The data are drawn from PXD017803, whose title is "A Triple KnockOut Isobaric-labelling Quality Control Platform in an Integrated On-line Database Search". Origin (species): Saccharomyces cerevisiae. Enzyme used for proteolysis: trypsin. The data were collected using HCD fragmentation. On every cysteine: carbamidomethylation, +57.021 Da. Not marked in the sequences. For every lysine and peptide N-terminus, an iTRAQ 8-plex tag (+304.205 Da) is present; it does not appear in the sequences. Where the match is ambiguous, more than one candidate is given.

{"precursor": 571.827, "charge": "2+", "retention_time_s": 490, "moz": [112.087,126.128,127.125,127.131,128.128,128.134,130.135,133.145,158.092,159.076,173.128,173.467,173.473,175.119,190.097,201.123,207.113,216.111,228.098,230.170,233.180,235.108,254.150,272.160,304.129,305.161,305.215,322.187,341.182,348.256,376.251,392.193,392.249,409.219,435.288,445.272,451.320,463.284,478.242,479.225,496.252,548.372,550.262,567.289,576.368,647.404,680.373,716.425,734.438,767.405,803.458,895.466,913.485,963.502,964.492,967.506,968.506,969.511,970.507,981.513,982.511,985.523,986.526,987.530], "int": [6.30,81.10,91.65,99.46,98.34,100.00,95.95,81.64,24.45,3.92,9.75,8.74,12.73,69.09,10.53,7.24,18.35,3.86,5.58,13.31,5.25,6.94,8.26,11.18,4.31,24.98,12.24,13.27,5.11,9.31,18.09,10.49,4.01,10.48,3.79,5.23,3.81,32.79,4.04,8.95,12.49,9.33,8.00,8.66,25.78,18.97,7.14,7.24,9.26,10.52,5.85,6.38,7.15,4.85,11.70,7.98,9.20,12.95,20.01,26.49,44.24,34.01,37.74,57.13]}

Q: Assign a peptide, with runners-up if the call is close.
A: ASIASSFR (confident)

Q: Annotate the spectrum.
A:
imm(R-NH3): 112.087
y1-NH3: 158.092
y1: 175.119
internal SIA-H2O: 254.150
internal SIA: 272.160
y2-NH3: 305.161
tag ion: 305.215
y2: 322.187
a1: 348.256
b1: 376.251
y3-NH3: 392.193
y3: 409.219
a2: 435.288
b2-H2O: 445.272
b2: 463.284
y4-H2O: 478.242
y4-NH3: 479.225
y4: 496.252
a3: 548.372
y5-NH3: 550.262
y5: 567.289
b3: 576.368
b4: 647.404
y6: 680.373
b5-H2O: 716.425
b5: 734.438
y7: 767.405
b6-H2O: 803.458

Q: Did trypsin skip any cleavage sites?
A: Zero.